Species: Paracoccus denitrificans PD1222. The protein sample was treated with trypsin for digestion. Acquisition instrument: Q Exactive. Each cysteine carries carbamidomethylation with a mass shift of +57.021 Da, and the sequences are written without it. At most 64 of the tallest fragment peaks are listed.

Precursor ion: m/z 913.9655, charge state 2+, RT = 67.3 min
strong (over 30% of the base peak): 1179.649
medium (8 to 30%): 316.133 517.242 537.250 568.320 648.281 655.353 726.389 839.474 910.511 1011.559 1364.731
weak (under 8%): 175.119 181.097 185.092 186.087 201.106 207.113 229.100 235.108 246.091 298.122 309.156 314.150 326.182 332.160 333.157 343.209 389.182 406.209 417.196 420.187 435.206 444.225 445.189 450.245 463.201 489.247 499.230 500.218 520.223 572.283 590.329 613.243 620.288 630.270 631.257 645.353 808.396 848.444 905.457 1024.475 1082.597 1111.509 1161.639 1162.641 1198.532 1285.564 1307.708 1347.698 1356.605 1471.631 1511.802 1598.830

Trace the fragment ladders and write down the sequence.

Precursor m/z 913.9655 at 2+ works out to 1825.916 Da neutral mass.

y series (read from the C-terminus; start 19.018, water plus a proton):
y1 175.119: +156.101 = R
y3 343.209: +168.090 = maybe A + P; order not shown
y5 568.320: +225.111 = maybe P + Q; order not shown
y6 655.353: +87.033 = S
y7 726.389: +71.036 = A
y8 839.474: +113.085 = L/I
y9 910.511: +71.037 = A
y10 1011.559: +101.048 = T
y11 1082.597: +71.038 = A
y12 1179.649: +97.052 = P
y13 1307.708: +128.059 = Q
y14 1364.731: +57.023 = G
y15 1511.802: +147.071 = F
y16 1598.830: +87.028 = S
Subtracting the last y ion from MH+: 228.09 = maybe D + L/I, or E + V, or M + P, or N + N; order not shown

b series, N-terminal end first, starting from the mass of a proton (1.007):
b2 229.100: +228.093 = maybe D + L/I, or E + V, or M + P, or N + N; order not shown
b3 316.133: +87.033 = S
b4 463.201: +147.068 = F
b5 520.223: +57.022 = G
b6 648.281: +128.058 = Q

Combined: <gap 228.093>SFGQPATALAS<gap 225.111><gap 168.090>R. These steps give only the mass of each gap. L is written for L/I.

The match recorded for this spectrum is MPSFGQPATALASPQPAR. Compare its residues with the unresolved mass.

228.093: MP, 228.093 by calculation
225.111: PQ, 225.111 by calculation
168.090: PA, 168.090 by calculation
Whole peptide: calculated 1825.915 Da, measured 1825.916.

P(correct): 99%
What each peak is:
175.12,y1 +R
343.21,y3 +PA
568.32,y5 +PQ
655.35,y6 +S
726.39,y7 +A
839.47,y8 +L
910.51,y9 +A
1011.56,y10 +T
1082.60,y11 +A
1179.65,y12 +P
590.33,y12(2+)
1307.71,y13 +Q
1364.73,y14 +G
1511.80,y15 +F
1598.83,y16 +S
848.44,y17(2+) +P
229.10,b2 +MP
316.13,b3 +S
463.20,b4 +F
520.22,b5 +G
648.28,b6 +Q
326.18,y3-17
1161.64,y12-18
645.35,y13-18(2+)
1347.70,y14-17
298.12,b3-18
445.19,b4-18
630.27,b6-18
631.26,b6-17
201.11,a2
435.21,a4
620.29,a6
905.46,precursor-17(2+)
185.09,internal PS
186.09,internal GQ
207.11,internal SF-28
235.11,internal SF
314.15,internal PSF-18
332.16,internal PSF
333.16,internal FGQ
389.18,internal PSFG
420.19,internal SFGQ
517.24,internal PSFGQ
1162.64,y12-18 M+1